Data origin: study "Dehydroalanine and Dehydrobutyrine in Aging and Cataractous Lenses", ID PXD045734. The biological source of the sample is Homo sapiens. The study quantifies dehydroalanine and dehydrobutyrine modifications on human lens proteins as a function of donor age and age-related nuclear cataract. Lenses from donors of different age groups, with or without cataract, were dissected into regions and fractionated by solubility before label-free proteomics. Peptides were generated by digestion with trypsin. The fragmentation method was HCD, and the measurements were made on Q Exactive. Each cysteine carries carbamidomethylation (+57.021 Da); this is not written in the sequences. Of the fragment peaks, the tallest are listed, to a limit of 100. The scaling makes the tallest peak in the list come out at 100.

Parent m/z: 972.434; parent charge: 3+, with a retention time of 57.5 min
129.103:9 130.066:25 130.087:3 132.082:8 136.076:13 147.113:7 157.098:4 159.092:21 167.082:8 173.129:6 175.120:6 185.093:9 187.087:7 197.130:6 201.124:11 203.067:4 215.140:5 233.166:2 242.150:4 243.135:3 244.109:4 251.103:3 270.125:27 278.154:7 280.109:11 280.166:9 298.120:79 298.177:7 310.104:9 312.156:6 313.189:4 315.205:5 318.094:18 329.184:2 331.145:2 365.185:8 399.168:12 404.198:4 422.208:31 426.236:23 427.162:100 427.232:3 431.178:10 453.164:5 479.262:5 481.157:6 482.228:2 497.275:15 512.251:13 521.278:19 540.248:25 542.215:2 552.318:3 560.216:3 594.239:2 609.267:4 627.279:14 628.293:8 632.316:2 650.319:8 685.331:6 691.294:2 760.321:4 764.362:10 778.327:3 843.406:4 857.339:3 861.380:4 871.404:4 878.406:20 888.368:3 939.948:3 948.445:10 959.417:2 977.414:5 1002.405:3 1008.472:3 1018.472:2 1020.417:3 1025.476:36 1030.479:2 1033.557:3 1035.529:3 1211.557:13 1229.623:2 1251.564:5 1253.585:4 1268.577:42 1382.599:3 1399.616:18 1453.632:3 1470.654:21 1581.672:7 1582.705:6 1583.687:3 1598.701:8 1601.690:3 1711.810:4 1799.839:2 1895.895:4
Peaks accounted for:
| m/z | ion |
|---|---|
| 147.113 | y1+ |
| 278.154 | y2+ |
| 365.185 | y3+ |
| 422.208 | y4+ |
| 521.278 | y5+ |
| 650.319 | y6+ |
| 764.362 | y7+ |
| 878.406 | y8+ |
| 1025.476 | y9+ |
| 1211.557 | y10+ |
| 1268.577 | y11+ |
| 1399.616 | y12+ |
| 1470.654 | y13+ |
| 1598.701 | y14+ |
| 1711.810 | y15+ |
| 1895.895 | y17+ |
| 948.445 | y17++ |
| 298.120 | b2+ |
| 427.162 | b3+ |
| 540.248 | b4+ |
| 627.279 | b5+ |
| 857.339 | b7+ |
| 129.103 | y1-H2O+ |
| 130.087 | y1-NH3+ |
| 404.198 | y4-H2O+ |
| 632.316 | y6-H2O+ |
| 861.380 | y8-NH3+ |
| 1382.599 | y12-NH3+ |
| 1453.632 | y13-NH3+ |
| 280.109 | b2-H2O+ |
| 609.267 | b5-H2O+ |
| 270.125 | a2+ |
| 399.168 | a3+ |
| 512.251 | a4+ |
| 157.098 | int VG |
| 167.082 | int PS-H2O |
| 173.129 | int IS-CO |
| 185.093 | int PS |
| 201.124 | int IS |
| 203.067 | int SD |
| 215.140 | int EI-CO |
| 242.150 | int LQ |
| 243.135 | int EI |
| 244.109 | int GW |
| 280.166 | int PSL-H2O |
| 298.177 | int PSL |
| 313.189 | int LQA |
| 318.094 | int SDD |
| 329.184 | int SLQ |
| 331.145 | int QAM |
| 426.236 | int PSLQ |
| 431.178 | int ISDD |
| 481.157 | int SDDY |
| 497.275 | int PSLQA |
| 136.076 | Y immonium |
| 159.092 | W immonium |
Possible peptides:
  [Gln->pyro-Glu]-QWEISDDYPSLQAMGWFNNEVGSMK - 99%
Modified residues: cyclisation to pyroglutamate on the N-terminus; Calculated mass: 2914.2578 Da; Matched intensity: 80%; Taxon: Homo sapiens; Observed mass: 2914.280 Da; Residues the ladder does not order: Q1-W2, P9-S10